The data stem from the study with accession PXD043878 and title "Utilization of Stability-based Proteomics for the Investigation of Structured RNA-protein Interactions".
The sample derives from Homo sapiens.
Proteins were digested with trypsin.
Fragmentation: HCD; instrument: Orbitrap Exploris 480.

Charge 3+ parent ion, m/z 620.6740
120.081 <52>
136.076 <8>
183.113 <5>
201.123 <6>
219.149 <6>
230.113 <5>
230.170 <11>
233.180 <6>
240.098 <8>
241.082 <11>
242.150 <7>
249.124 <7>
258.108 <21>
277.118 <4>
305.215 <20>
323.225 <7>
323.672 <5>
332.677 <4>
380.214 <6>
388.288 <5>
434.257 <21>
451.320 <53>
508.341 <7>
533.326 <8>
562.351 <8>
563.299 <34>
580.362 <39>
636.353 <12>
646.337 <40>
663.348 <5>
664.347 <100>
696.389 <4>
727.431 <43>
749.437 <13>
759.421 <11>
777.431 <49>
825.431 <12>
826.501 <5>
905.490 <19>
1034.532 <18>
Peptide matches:
1. (+304.21)-EETLQEVFEK(+304.21) - 0.99
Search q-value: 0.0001 | Protein match: Nucleolin (NCL, P19338) | Organism: Homo sapiens | Observed mass: 1859.000 Da | Stretches of unproven order: none
Ions assigned: y1 at 451.320, y2 at 580.362, y3 at 727.431, y4 at 826.501, b1 at 434.257, b2 at 563.299, b3 at 664.347, b4 at 777.431, b5 at 905.490, b6 at 1034.532, y2-18 at 562.351, b3-18 at 646.337, b4-18 at 759.421, a3 at 636.353, a4 at 749.437, QE-28 internal at 230.113, QE-18 internal at 240.098, LQ internal at 242.150, FE-28 internal at 249.124, QE internal at 258.108, FE internal at 277.118, immonium F at 120.081, whole tag at 305.215